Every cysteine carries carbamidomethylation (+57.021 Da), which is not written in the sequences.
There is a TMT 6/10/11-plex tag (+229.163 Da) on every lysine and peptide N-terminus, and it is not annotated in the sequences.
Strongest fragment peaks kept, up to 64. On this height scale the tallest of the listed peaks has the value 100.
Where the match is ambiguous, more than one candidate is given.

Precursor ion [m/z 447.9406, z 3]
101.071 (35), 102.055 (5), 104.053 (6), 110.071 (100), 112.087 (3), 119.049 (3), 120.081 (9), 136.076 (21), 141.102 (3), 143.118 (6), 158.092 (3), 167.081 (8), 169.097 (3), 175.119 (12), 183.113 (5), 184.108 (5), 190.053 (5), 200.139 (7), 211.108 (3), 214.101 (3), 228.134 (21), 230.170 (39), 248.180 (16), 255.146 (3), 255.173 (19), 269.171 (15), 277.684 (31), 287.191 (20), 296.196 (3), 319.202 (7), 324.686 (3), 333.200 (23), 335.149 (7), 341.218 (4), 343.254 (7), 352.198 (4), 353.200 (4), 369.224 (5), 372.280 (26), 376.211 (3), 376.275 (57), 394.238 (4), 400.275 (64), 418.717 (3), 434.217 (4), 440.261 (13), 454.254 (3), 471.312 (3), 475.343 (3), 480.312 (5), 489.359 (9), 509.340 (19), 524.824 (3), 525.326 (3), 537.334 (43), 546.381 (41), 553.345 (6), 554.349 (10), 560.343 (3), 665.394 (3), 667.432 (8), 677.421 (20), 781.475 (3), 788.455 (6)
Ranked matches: {"GLHQMGIK": "99%"}
Calculated monoisotopic mass: 1340.8004 Da | Precursor mass error: -0.3 ppm | Bond coverage: 7 of 7 | Species: Mus musculus | Neutral mass: 1340.800 Da | Order not shown by the fragments: none
What each peak is: 101.07 (immonium Q), 104.05 (immonium M), 110.07 (immonium H), 230.17 (cleaved tag), 269.17 (b_3^2+), 287.19 (b_1), 324.69 (b_4-17^2+), 333.20 (b_4^2+), 372.28 (a_2), 376.28 (y_1), 400.28 (b_2), 418.72 (b_6-17^2+), 489.36 (y_2), 509.34 (a_3), 537.33 (b_3), 546.38 (y_3), 665.39 (b_4), 677.42 (y_4), 788.46 (y_5-17)

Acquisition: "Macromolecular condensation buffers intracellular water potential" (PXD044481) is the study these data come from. Origin (species): Mus musculus. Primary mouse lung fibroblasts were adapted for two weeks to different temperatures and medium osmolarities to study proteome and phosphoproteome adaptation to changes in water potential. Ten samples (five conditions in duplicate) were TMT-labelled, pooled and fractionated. Experimental condition: material: primary lung fibroblasts; tmt channels: control, hypoosmotic, hyperosmotic, low temperature, high temperature (duplicates) mixed in one run. Proteins were digested with trypsin. Acquisition details: instrument Q Exactive, fragmentation HCD.